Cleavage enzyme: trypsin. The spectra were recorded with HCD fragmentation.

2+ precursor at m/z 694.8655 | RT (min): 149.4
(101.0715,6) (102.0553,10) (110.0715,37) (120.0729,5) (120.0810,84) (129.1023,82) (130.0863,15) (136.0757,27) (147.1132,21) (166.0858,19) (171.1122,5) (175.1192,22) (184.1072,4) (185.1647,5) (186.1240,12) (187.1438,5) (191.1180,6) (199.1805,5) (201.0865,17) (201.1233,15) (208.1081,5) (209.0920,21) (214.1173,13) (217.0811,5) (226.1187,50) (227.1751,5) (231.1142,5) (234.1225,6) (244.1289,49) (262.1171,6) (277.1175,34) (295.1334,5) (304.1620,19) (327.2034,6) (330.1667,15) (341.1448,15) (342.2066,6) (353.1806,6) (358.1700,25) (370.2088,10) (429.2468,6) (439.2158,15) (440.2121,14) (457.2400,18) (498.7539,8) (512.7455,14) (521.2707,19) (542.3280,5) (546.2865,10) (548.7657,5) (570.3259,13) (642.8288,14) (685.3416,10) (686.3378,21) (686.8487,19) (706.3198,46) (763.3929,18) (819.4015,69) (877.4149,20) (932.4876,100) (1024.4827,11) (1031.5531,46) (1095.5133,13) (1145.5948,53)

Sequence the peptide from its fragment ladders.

The precursor appears at m/z 694.8655 with charge 2+; its neutral mass is 1387.716 Da.

y ladder, read from the C-terminal end, beginning with water plus a proton (19.018):
y1 175.1192: +156.1014 = R
y2 304.1620: +129.0428 = E
y4 546.2865: +242.1245 = a gap that could be E + L/I, or K + N
y5 706.3198: +160.0333 = C(+57.02)
y6 819.4015: +113.0817 = L/I
y7 932.4876: +113.0861 = L/I
y8 1031.5531: +99.0655 = V
y9 1145.5948: +114.0417 = N
Spacing between the final y ion and MH+: 243.13 = a gap that could be D + K, or R + S

The b series is read from the N-terminus and starts from a proton (1.007):
b2 244.1289: +243.1216 = a gap that could be D + K, or R + S
b3 358.1700: +114.0411 = N
b4 457.2400: +99.0700 = V
b5 570.3259: +113.0859 = L/I

Putting the steps together: <243.1216>NVLLC(cam)<242.1245>ER. This is not a full sequence. I and L are not distinguished.

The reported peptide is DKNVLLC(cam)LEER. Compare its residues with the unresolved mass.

243.1216 Da is DK, whose residues add up to 243.122.
242.1245 Da is LE, whose residues add up to 242.127.
Total: 1387.713 Da calculated, 1387.716 Da from the precursor.

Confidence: 99%
Fragment annotation: y1 +R = 175.1192, y2 +E = 304.1620, y4 +LE = 546.2865, y5 +C(cam) = 706.3198, y6 +L = 819.4015, y7 +L = 932.4876, y8 +V = 1031.5531, y9 +N = 1145.5948, b2 +DK = 244.1289, b3 +N = 358.1700, b4 +V = 457.2400, b5 +L = 570.3259, b6++ +L = 342.2066, b2-H2O = 226.1187, b3-NH3 = 341.1448, b4-NH3 = 440.2121, a4 = 429.2468, a5 = 542.3280, internal NV-CO = 186.1240, internal LL-CO = 199.1805, internal NV = 214.1173, internal LL = 227.1751, internal NVL = 327.2034, immonium E = 102.0553